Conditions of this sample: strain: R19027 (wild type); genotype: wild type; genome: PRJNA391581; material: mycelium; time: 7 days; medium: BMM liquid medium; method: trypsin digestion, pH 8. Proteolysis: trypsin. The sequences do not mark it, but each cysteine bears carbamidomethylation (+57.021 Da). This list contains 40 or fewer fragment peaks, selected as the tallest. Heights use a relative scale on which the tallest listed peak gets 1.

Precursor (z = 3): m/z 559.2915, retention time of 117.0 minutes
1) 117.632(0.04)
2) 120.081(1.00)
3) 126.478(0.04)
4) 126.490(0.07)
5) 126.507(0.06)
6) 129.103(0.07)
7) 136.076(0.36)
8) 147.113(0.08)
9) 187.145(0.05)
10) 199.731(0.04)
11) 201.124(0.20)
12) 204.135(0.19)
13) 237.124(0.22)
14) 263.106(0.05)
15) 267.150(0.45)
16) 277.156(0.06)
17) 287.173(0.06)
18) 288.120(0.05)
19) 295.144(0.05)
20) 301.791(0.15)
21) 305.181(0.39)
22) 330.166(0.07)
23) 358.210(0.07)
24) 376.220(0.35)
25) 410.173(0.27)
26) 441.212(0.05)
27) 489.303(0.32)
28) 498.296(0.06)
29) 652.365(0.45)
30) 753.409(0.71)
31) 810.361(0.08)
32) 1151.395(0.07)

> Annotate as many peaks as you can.
imm F 120.08; y1-H2O 129.10; imm Y 136.08; y1 147.11; y2 204.14; a2 267.15; int YL 277.16; y3-H2O 287.17; int TDA 288.12; b2 295.14; y3 305.18; int DLT 330.17; y4-H2O 358.21; y4 376.22; b3 410.17; y5 489.30; y6 652.37; y7 753.41; b7 810.36

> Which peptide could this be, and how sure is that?
FFDLTDALTYLATGK
ID confidence: confident, 99%

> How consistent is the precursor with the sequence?
Taking 559.2908 as the calculated m/z, the error equals +1.3 ppm.

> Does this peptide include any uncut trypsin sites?
No missed sites.

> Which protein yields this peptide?
Ribitol kinase (SMACR_02408, A0A8S8ZFG8), residues 172 to 186.